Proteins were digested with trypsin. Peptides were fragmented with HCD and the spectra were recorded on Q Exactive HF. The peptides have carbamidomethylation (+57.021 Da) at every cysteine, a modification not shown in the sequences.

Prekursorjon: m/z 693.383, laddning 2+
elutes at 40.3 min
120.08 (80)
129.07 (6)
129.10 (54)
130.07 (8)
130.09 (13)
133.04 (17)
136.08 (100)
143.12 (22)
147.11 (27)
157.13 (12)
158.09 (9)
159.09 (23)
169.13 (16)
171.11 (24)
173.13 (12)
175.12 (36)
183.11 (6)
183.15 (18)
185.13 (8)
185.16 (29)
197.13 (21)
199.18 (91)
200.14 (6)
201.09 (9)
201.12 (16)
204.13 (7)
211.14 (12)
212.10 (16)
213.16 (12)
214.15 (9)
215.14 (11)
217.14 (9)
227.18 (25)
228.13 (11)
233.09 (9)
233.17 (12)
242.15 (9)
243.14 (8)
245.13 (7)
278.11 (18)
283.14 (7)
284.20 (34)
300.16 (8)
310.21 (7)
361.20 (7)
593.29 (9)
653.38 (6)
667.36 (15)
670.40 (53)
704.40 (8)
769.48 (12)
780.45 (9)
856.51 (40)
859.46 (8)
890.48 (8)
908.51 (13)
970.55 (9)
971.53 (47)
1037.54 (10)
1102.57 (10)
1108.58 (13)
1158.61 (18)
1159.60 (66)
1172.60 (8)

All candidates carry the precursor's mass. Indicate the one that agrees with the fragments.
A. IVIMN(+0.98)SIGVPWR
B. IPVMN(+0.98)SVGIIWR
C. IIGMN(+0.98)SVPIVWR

Final answer: C, IIGMN(+0.98)SVPIVWR. Matches among the b and y ions: 3 for A, 4 for B and 10 for C.

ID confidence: 99%
Interpreted peaks: 158.09 -> y1-NH3 | 159.09 -> immonium W | 175.12 -> y1 | 199.18 -> a2 | 227.18 -> b2 | 284.20 -> b3 | 310.21 -> VPI internal | 361.20 -> y2 | 653.38 -> y5-NH3 | 670.40 -> y5 | 769.48 -> y6 | 856.51 -> y7 | 971.53 -> y8 | 1102.57 -> y9 | 1159.60 -> y10